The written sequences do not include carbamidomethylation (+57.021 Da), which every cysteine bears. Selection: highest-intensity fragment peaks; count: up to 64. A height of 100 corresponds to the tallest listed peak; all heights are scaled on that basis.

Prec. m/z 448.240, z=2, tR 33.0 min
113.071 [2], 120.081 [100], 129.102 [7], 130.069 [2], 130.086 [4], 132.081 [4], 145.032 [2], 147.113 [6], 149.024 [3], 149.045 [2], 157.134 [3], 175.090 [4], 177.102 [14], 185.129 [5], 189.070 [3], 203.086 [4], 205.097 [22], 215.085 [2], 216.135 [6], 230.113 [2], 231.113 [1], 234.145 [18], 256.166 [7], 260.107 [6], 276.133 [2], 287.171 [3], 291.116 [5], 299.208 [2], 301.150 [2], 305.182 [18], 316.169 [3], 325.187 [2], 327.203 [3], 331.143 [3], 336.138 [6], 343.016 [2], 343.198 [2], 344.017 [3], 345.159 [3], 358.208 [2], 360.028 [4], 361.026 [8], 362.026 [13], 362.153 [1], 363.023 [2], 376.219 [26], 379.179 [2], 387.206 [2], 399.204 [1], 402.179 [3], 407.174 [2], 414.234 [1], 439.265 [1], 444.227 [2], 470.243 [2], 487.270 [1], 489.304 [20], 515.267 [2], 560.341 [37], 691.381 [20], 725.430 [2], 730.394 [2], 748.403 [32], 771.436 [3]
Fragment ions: 147.113 y(1)+, 234.145 y(2)+, 305.182 y(3)+, 376.219 y(4)+, 489.304 y(5)+, 560.341 y(6)+, 691.381 y(7)+, 748.403 y(8)+, 205.097 b(2)+, 336.138 b(3)+, 407.174 b(4)+, 129.102 y(1)-H2O+, 130.086 y(1)-NH3+, 216.135 y(2)-H2O+, 287.171 y(3)-H2O+, 358.208 y(4)-H2O+, 730.394 y(8)-H2O+, 177.102 a(2)+, 379.179 a(4)+, 157.134 int(AI-CO), 175.090 int(MA-CO), 185.129 int(AI), 189.070 int(GM), 203.086 int(MA), 230.113 int(AAS), 256.166 int(AIA), 260.107 int(GMA), 316.169 int(MAI), 327.203 int(AIAA), 343.198 int(IAAS), 387.206 int(MAIA), 120.081 Imm-F
Best candidate: FGMAIAASK [almost certain]
Modified residues: none
Calculated monoisotopic mass: 894.4633 Da
Protein match: Guanidinoacetate N-methyltransferase (GAMT, Q14353)
Protein's organism: Homo sapiens

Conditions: Taxon: Homo sapiens. Fragmentation = HCD.